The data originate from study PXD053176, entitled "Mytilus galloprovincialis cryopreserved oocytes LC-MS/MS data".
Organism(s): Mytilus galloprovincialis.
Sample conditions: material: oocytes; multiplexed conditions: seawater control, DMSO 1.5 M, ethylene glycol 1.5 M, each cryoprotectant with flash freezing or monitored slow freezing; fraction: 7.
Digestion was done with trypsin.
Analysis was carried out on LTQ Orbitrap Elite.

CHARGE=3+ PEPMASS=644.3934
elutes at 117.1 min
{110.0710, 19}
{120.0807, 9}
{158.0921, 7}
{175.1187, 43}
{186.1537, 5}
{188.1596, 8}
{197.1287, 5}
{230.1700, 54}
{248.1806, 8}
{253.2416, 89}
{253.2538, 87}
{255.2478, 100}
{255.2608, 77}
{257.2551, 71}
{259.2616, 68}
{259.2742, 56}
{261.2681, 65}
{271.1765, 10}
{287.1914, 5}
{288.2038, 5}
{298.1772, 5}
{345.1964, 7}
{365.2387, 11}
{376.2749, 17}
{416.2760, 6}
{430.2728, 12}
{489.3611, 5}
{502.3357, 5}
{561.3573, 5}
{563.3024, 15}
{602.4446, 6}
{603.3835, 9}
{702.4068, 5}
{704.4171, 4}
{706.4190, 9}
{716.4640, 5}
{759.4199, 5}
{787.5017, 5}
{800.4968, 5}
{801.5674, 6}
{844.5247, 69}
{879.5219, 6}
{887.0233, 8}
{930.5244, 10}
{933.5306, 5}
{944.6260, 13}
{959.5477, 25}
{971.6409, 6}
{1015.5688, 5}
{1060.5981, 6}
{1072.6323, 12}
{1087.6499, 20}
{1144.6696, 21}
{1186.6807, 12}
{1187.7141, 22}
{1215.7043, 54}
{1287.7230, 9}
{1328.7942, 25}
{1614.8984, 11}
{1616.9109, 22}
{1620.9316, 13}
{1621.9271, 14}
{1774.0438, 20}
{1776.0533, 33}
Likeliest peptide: [TMT6plex]-GK[TMT6plex]TNIDGALTTIIR
Probability: 0.99
Runners-up: none close
PTMs: a TMT 6/10/11-plex tag on the N-terminus and a TMT 6/10/11-plex tag on K2
Molecular formula: C79[13C]8H153N21[15N]2O25
Monoisotopic mass: 1930.1617 Da
Bonds covered: 12 of 13
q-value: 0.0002
Protein: Nuclear pore complex protein Nup210 (MGAL_10B008439, A0A8B6F7I0)
Residues: 350-363
Taxon: Mytilus galloprovincialis
Observed mass: 1930.158 Da
Fragment assignments: 175.1187 y1; 288.2038 y2; 502.3357 y4; 603.3835 y5; 716.4640 y6; 787.5017 y7; 844.5247 y8; 959.5477 y9; 1072.6323 y10; 1186.6807 y11; 1287.7230 y12; 287.1914 b1; 430.2728 b4^2; 1087.6499 b6; 1144.6696 b7; 1215.7043 b8; 1328.7942 b9; 158.0921 y1-17; 271.1765 y2-17; 706.4190 b10-18^2; 1187.7141 a8; 230.1700 tag ion